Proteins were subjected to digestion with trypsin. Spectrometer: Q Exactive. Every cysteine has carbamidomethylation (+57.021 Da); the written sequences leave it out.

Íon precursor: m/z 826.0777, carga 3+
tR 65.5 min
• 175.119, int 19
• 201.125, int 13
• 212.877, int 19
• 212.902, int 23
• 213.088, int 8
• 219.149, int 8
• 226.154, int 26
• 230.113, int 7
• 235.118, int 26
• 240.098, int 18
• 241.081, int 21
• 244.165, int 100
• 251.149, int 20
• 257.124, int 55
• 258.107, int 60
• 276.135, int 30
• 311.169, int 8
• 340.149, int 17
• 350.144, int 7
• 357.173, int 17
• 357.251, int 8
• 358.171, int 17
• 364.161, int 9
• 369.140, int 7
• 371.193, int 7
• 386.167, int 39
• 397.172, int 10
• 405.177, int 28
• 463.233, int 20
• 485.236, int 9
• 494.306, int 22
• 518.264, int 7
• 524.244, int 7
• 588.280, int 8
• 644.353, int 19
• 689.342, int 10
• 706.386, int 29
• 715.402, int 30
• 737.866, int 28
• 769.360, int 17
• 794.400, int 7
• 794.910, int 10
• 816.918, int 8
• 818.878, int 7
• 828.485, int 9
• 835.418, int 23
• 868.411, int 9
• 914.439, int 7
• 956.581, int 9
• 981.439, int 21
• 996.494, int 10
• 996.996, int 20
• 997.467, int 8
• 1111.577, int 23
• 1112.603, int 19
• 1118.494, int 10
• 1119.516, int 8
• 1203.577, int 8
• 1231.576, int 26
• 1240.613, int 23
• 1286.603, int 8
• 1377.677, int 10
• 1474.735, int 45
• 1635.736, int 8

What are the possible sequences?
GAQEVFQELPHEYIEPDHLPK (almost certain)

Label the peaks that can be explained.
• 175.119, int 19 [?]
• 201.125, int 13 [?]
• 212.877, int 19 [?]
• 212.902, int 23 [?]
• 213.088, int 8 [PD internal]
• 219.149, int 8 [?]
• 226.154, int 26 [y2-H2O]
• 230.113, int 7 [QE-CO internal]
• 235.118, int 26 [PH internal]
• 240.098, int 18 [b3-NH3]
• 241.081, int 21 [?]
• 244.165, int 100 [y2]
• 251.149, int 20 [HL internal]
• 257.124, int 55 [b3]
• 258.107, int 60 [QE internal]
• 276.135, int 30 [FQ internal]
• 311.169, int 8 [?]
• 340.149, int 17 [?]
• 350.144, int 7 [PDH internal]
• 357.173, int 17 [QEV internal]
• 357.251, int 8 [y3]
• 358.171, int 17 [a4]
• 364.161, int 9 [PHE internal]
• 369.140, int 7 [b4-NH3]
• 371.193, int 7 [QEL internal]
• 386.167, int 39 [b4]
• 397.172, int 10 [?]
• 405.177, int 28 [FQE internal]
• 463.233, int 20 [?]
• 485.236, int 9 [b5]
• 494.306, int 22 [y4]
• 518.264, int 7 [?]
• 524.244, int 7 [?]
• 588.280, int 8 [?]
• 644.353, int 19 [?]
• 689.342, int 10 [y11²⁺]
• 706.386, int 29 [y6]
• 715.402, int 30 [?]
• 737.866, int 28 [y12²⁺]
• 769.360, int 17 [?]
• 794.400, int 7 [y13²⁺]
• 794.910, int 10 [?]
• 816.918, int 8 [?]
• 818.878, int 7 [?]
• 828.485, int 9 [?]
• 835.418, int 23 [?]
• 868.411, int 9 [?]
• 914.439, int 7 [y15-NH3²⁺]
• 956.581, int 9 [?]
• 981.439, int 21 [?]
• 996.494, int 10 [y16²⁺]
• 996.996, int 20 [y16²⁺ M+1]
• 997.467, int 8 [?]
• 1111.577, int 23 [y9]
• 1112.603, int 19 [?]
• 1118.494, int 10 [?]
• 1119.516, int 8 [?]
• 1203.577, int 8 [?]
• 1231.576, int 26 [?]
• 1240.613, int 23 [y10]
• 1286.603, int 8 [?]
• 1377.677, int 10 [y11]
• 1474.735, int 45 [y12]
• 1635.736, int 8 [?]

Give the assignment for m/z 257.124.
The peak at m/z 257.124 is b3: the first 3 residues (GAQ), charge 1+.